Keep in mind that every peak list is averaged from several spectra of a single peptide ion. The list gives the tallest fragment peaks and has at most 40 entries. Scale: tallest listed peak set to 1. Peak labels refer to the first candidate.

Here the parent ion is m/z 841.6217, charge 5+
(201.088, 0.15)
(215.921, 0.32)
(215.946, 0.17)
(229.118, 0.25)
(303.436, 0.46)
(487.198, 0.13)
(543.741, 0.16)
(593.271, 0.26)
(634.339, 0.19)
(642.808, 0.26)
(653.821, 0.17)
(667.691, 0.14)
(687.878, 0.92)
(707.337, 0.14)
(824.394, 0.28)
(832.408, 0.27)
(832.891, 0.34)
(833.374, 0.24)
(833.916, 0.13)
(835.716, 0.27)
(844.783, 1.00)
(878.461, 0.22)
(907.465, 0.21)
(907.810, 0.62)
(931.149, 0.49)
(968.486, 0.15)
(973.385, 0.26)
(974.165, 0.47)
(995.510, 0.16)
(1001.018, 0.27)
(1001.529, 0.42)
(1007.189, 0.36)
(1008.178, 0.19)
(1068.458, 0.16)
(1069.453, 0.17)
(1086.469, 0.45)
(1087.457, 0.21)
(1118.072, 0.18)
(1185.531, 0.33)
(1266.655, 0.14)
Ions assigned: 687.878 (y12(2+)); 1001.018 (y18(2+)); 667.691 (y18(3+)); 1118.072 (y20(2+)); 1266.655 (y23(2+)); 844.783 (y23(3+)); 878.461 (y24(3+)); 907.465 (y25(3+)); 931.149 (y26(3+)); 974.165 (y27(3+)); 1007.189 (y28(3+)); 201.088 (b2); 973.385 (b10); 1086.469 (b11); 1185.531 (b12); 1068.458 (b11-18); 1069.453 (b11-17); 229.118 (int. VE); 907.810 (y25(3+) M+1); 1001.529 (y18(2+) M+1); 1087.457 (b11 M+1)
Best match: AEGQANADDTLVVEASTPSLYAPQKSADPKFSRPVADTTR - probable, 90%
Molecular formula: C180H287N51O65
Explained intensity: 63%
Order taken from the database: A1-E2, G3-T10, P18-L20, Y21-A22, P23-D28, P29-R40

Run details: Taxon: Escherichia coli. Fragmentation by HCD.